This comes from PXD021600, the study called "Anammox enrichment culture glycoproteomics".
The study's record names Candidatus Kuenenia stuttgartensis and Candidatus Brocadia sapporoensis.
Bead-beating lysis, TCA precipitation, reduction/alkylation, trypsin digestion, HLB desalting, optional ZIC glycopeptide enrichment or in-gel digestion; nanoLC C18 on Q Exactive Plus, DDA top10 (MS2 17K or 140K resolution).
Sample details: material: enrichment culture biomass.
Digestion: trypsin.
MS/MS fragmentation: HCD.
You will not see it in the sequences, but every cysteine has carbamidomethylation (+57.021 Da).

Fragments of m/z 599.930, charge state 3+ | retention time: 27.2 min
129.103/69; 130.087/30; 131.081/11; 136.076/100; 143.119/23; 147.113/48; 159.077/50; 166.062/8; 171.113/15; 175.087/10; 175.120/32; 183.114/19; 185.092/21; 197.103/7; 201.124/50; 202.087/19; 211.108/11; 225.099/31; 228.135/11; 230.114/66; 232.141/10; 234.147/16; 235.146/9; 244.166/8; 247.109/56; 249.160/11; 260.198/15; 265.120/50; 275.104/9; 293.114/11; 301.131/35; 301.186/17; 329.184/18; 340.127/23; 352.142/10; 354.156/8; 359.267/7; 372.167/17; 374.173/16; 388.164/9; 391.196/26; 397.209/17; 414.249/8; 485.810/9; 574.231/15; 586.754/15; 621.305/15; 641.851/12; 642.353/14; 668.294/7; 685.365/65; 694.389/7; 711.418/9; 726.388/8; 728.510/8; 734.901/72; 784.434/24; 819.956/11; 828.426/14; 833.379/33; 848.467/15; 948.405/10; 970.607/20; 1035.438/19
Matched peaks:
mz,ion
147.113,y_1 +K
234.147,y_2 +S
397.209,y_3 +Y
621.305,y_5 +SH
833.379,y_7 +PD
948.405,y_8 +D
1035.438,y_9 +S
586.754,y_10++ +H
668.294,y_11++ +Y
293.114,b_2 +EY
129.103,y_1-H2O
130.087,y_1-NH3
275.104,b_2-H2O
374.173,b_3-H2O
265.120,a_2
340.127,HSD internal
372.167,AYH internal
388.164,YHS internal
136.076,imm. Y
Proposed peptide: EYVAYHSDPDSHYSK (very strong)
Modified residues: none
Elemental formula: C80H108N20O28
Intensity explained: 36%
Bond coverage: 10 of 14
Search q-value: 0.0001
Protein match: 3-isopropylmalate dehydratase large subunit (leuC, Q1Q122)
Location: 252-266
Organism: Kuenenia stuttgartiensis
Neutral mass: 1796.768 Da
Residues the ladder does not order: E1-Y2, V3-A4, P9-D10, S11-H12